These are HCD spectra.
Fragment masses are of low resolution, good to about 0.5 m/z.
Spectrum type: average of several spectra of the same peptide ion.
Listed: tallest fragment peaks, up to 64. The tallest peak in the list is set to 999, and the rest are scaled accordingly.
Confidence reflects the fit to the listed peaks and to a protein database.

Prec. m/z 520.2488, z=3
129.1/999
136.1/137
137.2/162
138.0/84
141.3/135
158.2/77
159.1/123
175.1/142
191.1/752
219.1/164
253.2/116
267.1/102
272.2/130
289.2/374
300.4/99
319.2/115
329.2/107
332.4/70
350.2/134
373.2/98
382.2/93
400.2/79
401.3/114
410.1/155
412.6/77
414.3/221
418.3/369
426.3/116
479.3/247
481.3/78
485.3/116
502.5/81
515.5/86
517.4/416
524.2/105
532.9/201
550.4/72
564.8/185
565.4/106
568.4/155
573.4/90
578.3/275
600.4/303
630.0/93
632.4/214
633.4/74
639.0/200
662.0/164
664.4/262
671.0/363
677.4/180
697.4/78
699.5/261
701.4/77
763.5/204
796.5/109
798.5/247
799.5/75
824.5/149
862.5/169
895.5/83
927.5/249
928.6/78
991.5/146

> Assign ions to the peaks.
175.1 y1; 289.2 y3; 418.3 y4; 517.4 y5; 664.4 y6; 763.5 y7; 382.2 y7^2; 862.5 y8; 991.5 y9; 564.8 y10^2; 671.0 y12^2; 219.1 b2; 568.4 b5; 697.4 b6; 796.5 b7; 895.5 b8; 158.2 y1-17; 272.2 y3-17; 400.2 y4-18; 401.3 y4-17; 550.4 b5-18; 191.1 a2

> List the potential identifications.
1. AFPDHEVVM[Oxidation]VEGGR (almost certain, 99%)

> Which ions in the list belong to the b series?
b2, b5, b6, b7 and b8.

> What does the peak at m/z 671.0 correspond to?
The peak at m/z 671.0 is y12^2: the last 12 residues (PDHEVVMVEGGR), charge 2+.